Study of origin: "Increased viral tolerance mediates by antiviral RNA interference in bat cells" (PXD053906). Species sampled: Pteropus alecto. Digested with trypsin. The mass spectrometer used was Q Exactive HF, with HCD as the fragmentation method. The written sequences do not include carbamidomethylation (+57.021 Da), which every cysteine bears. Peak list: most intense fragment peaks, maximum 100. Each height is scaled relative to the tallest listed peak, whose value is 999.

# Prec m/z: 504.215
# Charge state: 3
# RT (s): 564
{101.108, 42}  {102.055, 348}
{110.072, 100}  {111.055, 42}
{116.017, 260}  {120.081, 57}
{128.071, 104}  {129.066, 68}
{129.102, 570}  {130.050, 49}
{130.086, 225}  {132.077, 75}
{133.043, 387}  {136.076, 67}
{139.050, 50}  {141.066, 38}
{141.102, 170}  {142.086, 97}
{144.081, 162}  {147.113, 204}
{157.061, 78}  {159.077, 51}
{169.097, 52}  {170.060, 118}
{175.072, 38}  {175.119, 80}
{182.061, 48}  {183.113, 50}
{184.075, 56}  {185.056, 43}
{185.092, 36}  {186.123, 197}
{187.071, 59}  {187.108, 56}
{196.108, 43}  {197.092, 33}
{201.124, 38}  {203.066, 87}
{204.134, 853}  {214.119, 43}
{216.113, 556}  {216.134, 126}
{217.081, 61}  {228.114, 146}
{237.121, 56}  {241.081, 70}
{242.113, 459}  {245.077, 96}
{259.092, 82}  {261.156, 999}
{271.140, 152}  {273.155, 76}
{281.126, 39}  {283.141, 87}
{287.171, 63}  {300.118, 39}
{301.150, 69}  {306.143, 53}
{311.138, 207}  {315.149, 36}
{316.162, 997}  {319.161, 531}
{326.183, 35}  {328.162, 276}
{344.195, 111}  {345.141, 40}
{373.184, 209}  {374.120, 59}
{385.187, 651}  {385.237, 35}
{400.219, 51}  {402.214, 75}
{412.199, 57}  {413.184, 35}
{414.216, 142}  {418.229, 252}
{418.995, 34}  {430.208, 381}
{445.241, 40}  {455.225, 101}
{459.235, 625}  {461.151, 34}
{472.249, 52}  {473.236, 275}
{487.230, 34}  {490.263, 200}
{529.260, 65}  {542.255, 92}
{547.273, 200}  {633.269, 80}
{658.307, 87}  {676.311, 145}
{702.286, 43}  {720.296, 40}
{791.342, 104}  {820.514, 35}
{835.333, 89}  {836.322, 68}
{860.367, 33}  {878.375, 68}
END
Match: KGTGECSDEEVDGK - firm
PTMs: only the fixed ones
Monoisotopic mass: 1509.6253 Da
Backbone bonds with an ion: 12 of 13
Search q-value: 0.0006
Organism: Pteropus alecto
Order not shown by the fragments: K1-G2
Fragment matches: 147.113 y1 +K | 204.134 y2 +G | 319.161 y3 +D | 418.229 y4 +V | 547.273 y5 +E | 676.311 y6 +E | 791.342 y7 +D | 878.375 y8 +S | 186.123 b2 +KG | 287.171 b3 +T | 344.195 b4 +G | 473.236 b5 +E | 237.121 b5^2+ | 633.269 b6 +C | 720.296 b7 +S | 835.333 b8 +D | 129.102 y1-18 | 130.086 y1-17 | 187.108 y2-17 | 301.150 y3-18 | 400.219 y4-18 | 529.260 y5-18 | 658.307 y6-18 | 860.367 y8-18 | 169.097 b2-17 | 326.183 b4-18 | 455.225 b5-18 | 228.114 b5-18^2+ | 702.286 b7-18 | 101.108 a1 | 445.241 a5 | 345.141 int GTGE | 374.120 int DEE | 461.151 int SDEE | 102.055 imm E | 133.043 imm C(cam)